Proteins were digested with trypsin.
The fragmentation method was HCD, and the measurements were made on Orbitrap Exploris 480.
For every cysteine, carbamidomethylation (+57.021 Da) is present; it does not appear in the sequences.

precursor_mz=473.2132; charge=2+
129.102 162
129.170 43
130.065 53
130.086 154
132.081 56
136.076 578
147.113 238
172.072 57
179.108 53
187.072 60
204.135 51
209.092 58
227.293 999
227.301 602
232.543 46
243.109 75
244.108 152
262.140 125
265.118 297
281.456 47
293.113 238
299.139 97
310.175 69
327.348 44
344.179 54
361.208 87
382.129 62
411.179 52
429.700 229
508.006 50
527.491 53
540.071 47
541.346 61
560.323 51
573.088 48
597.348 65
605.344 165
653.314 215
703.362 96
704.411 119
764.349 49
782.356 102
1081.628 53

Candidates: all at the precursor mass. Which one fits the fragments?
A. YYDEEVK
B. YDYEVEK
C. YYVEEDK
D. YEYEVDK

D
Matched b and y ions: 2 for A, 2 for B, 3 for C and 6 for D.

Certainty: 0.99
What each peak is: Y immonium at 136.076, a2 at 265.118, b2 at 293.113, y1 at 147.113, y5 at 653.314, y1-H2O at 129.102, y1-NH3 at 130.086, y2 at 262.140, y6 at 782.356, y3 at 361.208, y3-NH3 at 344.179, y6-H2O at 764.349